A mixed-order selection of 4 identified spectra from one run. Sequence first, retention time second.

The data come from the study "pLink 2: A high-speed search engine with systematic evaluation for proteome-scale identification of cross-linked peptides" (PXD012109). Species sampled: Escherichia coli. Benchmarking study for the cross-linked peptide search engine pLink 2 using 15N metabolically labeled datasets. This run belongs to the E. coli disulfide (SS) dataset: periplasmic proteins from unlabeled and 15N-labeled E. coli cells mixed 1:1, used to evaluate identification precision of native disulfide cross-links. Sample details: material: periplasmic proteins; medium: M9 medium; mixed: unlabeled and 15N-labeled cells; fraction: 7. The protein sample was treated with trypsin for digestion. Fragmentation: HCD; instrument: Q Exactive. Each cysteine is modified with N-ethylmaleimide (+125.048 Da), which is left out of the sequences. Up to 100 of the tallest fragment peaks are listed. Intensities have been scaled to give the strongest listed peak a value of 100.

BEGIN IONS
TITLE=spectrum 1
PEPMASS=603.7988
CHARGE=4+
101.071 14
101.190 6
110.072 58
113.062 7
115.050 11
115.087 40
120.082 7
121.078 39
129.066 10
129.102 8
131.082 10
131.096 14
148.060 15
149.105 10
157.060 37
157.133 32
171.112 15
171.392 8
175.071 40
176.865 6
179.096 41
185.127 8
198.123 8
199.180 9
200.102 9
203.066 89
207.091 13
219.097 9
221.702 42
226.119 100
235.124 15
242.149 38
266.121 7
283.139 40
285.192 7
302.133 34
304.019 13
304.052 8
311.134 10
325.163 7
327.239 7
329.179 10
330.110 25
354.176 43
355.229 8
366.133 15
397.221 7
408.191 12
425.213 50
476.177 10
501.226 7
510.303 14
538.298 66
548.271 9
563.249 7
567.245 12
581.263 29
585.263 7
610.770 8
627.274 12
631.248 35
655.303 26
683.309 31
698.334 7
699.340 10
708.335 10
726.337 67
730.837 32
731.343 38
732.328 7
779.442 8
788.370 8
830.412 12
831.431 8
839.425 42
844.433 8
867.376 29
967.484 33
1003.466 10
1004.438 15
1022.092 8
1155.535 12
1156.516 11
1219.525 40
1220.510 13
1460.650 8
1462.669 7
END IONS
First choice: SDVPQGAAILGAISGAHHVHQM(+15.99)AE
Conf.: 0.99
Ion assignments:
101.071  imm(Q)
110.072  imm(H)
148.060  y1
175.071  a2
200.102  int. GAA
203.066  b2
219.097  y2
242.149  int. LGA
283.139  int. PQG
302.133  b3
329.179  int. GAIS
354.176  int. PQGA
366.133  y3
425.213  int. PQGAA
476.177  y4-18
538.298  int. PQGAAI
567.245  b6-17
631.248  y5
655.303  b7
708.335  b8-18
726.337  b8
730.837  y14^2
731.343  y14^2+i
839.425  b9
867.376  y7
1004.438  y8
1219.525  y11
RT: 48.5 min

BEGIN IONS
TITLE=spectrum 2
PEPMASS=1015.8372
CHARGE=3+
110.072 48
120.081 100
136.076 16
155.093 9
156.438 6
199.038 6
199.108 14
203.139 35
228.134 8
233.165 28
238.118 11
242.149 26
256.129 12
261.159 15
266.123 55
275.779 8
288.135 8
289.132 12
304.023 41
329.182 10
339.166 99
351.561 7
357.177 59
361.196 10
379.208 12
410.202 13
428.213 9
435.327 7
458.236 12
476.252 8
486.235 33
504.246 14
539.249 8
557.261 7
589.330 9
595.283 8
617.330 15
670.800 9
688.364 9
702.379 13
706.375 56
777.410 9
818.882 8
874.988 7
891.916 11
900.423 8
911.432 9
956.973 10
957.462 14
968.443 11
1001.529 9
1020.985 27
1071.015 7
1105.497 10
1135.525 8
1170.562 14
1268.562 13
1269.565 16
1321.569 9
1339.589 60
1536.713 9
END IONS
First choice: HQITDTTNGHYAPVTYIQVEAPTGTFIA
Conf.: 0.99
Ion assignments:
110.072  imm(H)
120.081  imm(F)
136.076  imm(Y)
199.108  int. PT
203.139  y2
228.134  int. QV
233.165  int. FI-28
238.118  int. PTG-18
242.149  int. QI
256.129  int. PTG
261.159  int. FI
266.123  b2
339.166  int. QVE-18
357.177  int. QVE
361.196  b3-18
379.208  b3
428.213  int. QVEA
504.246  int. PTGTF
595.283  b5
617.330  int. PTGTFI
688.364  y7-18
702.379  int. PVTYIQ
706.375  y7
777.410  y8
818.882  b15^2
891.916  b16-17^2
900.423  b16^2
911.432  b8
956.973  b17^2
968.443  b9
1020.985  b18^2
1105.497  b10
1170.562  b21^2
1268.562  b11
1269.565  b11+i
1321.569  b12-18
1339.589  b12
RT: 57.4 min

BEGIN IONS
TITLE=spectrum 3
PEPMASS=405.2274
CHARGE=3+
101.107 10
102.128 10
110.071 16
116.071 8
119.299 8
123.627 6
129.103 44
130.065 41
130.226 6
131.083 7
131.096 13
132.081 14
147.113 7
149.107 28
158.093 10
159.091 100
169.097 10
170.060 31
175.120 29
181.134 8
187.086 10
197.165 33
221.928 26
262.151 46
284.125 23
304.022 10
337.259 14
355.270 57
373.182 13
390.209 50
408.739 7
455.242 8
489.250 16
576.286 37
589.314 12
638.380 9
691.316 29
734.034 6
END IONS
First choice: KLIPADWQSR
Conf.: 0.99
Ion assignments:
101.107  a1
158.093  y1-17
159.091  imm(W)
169.097  int. PA
175.120  y1
262.151  y2
284.125  int. PAD
337.259  b3-18
355.270  b3
373.182  y3-17
390.209  y3
576.286  y4
691.316  y5
RT: 38.8 min

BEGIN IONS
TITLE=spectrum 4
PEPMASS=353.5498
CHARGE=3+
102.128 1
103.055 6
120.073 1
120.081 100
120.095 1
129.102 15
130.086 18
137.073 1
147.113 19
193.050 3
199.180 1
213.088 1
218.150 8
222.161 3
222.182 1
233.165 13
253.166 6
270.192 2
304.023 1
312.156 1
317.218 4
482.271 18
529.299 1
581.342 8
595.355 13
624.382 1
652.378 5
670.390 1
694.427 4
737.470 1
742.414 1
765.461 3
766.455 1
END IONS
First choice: FLLRPDVAK
Conf.: 0.98
Ion assignments:
120.081  imm(F)
129.102  y1-18
130.086  y1-17
147.113  y1
213.088  int. PD
218.150  y2
233.165  a2
270.192  int. LR
312.156  int. PDV
317.218  y3
482.271  int. LRPD
529.299  y5
RT: 38.7 min